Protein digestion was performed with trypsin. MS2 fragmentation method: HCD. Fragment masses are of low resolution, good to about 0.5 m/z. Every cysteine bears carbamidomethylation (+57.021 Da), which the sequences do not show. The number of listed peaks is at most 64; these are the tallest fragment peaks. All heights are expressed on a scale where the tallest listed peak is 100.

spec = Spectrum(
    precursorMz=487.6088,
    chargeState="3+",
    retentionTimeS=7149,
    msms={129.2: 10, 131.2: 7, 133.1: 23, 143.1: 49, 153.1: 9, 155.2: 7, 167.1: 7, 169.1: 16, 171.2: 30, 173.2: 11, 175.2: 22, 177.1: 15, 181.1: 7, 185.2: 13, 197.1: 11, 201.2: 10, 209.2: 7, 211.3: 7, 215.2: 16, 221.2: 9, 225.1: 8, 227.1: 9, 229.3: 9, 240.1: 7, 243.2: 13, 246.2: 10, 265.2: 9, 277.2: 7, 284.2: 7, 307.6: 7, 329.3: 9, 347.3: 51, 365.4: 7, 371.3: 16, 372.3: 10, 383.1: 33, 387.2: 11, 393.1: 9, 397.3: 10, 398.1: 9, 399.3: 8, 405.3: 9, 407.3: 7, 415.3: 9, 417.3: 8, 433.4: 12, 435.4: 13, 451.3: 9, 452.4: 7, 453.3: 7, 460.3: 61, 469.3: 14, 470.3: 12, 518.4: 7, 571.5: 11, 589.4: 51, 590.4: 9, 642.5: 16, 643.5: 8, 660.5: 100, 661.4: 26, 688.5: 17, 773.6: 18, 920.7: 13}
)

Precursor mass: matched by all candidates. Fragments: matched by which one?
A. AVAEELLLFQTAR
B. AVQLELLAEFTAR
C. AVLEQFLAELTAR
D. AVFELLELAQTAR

Choose C, AVLEQFLAELTAR. A count of matched b and y ions gives 5 for A, 6 for B, 12 for C and 5 for D.

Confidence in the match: secure, 99%
Annotated peaks: 143.1 (a2+), 171.2 (b2+), 175.2 (y1+), 246.2 (y2+), 284.2 (b3+), 329.3 (y3-H2O+), 347.3 (y3+), 387.2 (y7++), 460.3 (y4+), 589.4 (y5+), 590.4 (y5+ 13C), 660.5 (y6+), 661.4 (y6+ 13C), 688.5 (b6+), 773.6 (y7+), 920.7 (y8+)